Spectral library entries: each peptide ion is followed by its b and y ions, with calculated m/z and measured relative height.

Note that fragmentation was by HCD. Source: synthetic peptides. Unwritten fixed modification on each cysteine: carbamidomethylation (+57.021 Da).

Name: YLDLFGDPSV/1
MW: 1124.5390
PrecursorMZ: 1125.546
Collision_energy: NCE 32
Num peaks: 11
205.12 7 y2
277.15 18 b2
302.17 51 y3
392.18 100 b3
417.20 9 y4
505.27 13 b4
621.29 8 y6
652.33 4 b5
709.36 3 b6
734.37 4 y7
824.38 8 b7

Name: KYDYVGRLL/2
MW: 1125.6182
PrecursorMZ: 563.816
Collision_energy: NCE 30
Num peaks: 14
132.10 5 y1
245.19 3 y2
292.17 19 b2
401.29 3 y3
407.19 21 b3
441.73 10 b7^2+
458.31 37 y4
498.27 6 b8^2+
557.38 37 y5
570.26 5 b4
669.32 5 b5
720.44 59 y6
835.47 100 y7
998.53 86 y8

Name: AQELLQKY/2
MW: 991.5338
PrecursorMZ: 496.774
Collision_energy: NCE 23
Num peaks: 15
182.08 27 y1
200.10 100 b2
310.18 37 y2
329.15 35 b3
397.23 1 y6^2+
406.24 8 b7^2+
438.23 20 y3
442.23 21 b4
461.26 17 y7^2+
551.32 27 y4
555.31 17 b5
664.40 26 y5
683.37 15 b6
793.45 83 y6
811.47 8 b7

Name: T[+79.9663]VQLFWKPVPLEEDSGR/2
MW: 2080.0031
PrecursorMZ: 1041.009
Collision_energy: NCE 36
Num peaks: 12
175.12 3 y1
232.14 2 y2
319.17 16 y3
434.20 5 y4
563.24 4 y5
902.42 23 y8
1001.49 5 y9
1080.53 3 b8
1098.54 100 y10
1226.64 22 y11
1412.72 20 y12
1559.79 8 y13

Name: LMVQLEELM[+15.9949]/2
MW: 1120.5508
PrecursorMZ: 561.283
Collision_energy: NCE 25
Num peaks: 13
166.05 100 y1
245.13 24 b2
279.14 28 y2
344.20 5 b3
408.18 7 y3
472.26 16 b4
537.22 12 y4
585.34 16 b5
650.31 11 y5
714.39 13 b6
778.37 6 y6
877.43 5 y7
956.51 17 b8

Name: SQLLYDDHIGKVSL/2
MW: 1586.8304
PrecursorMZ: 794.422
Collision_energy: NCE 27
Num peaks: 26
132.10 3 y1
216.10 100 b2
219.13 14 y2
318.20 3 y3
329.18 81 b3
442.27 16 b4
446.30 5 y4
503.32 16 y5
573.79 3 y10^2+
605.33 5 b5
616.40 5 y6
630.34 5 y11^2+
635.82 5 b11^2+
685.36 19 b12^2+
686.88 11 y12^2+
720.36 5 b6
728.88 14 b13^2+
753.46 5 y7
868.49 8 y8
972.44 8 b8
983.52 16 y9
1085.53 11 b9
1146.58 38 y10
1259.66 22 y11
1270.64 5 b11
1372.75 14 y12

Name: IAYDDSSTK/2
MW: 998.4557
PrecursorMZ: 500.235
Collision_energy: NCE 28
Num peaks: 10
147.11 2 y1
185.13 31 b2
248.16 7 y2
335.19 7 y3
408.17 5 y7^2+
422.22 14 y4
537.25 21 y5
652.28 29 y6
815.34 100 y7
886.38 78 y8